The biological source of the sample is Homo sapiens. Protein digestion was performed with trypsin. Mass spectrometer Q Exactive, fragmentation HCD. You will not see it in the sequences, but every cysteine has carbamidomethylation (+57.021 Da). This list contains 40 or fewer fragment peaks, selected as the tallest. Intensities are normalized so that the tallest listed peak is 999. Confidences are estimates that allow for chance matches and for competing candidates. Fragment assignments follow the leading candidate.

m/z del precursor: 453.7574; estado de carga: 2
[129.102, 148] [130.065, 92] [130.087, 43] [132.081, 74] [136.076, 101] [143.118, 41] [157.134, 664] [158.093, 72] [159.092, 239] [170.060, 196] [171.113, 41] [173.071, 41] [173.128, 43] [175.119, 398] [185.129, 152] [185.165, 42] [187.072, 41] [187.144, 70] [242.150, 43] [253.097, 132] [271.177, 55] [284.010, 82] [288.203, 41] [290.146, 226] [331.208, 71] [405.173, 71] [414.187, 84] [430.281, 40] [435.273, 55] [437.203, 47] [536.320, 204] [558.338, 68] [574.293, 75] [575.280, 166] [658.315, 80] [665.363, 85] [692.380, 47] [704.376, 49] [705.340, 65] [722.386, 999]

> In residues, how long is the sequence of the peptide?
The peptide has 8 residues.

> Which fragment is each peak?
175.119 y1 +R, 288.203 y2 +I, 435.273 y3 +F, 536.320 y4 +T, 665.363 y5 +E, 722.386 y6 +G, 185.129 b2 +AL, 242.150 b3 +G, 158.093 y1-NH3, 271.177 y2-NH3, 704.376 y6-H2O, 157.134 a2, 143.118 int. LG-CO, 171.113 int. LG, 187.072 int. GE

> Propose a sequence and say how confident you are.
1) ALGETFIR [secure, 99%]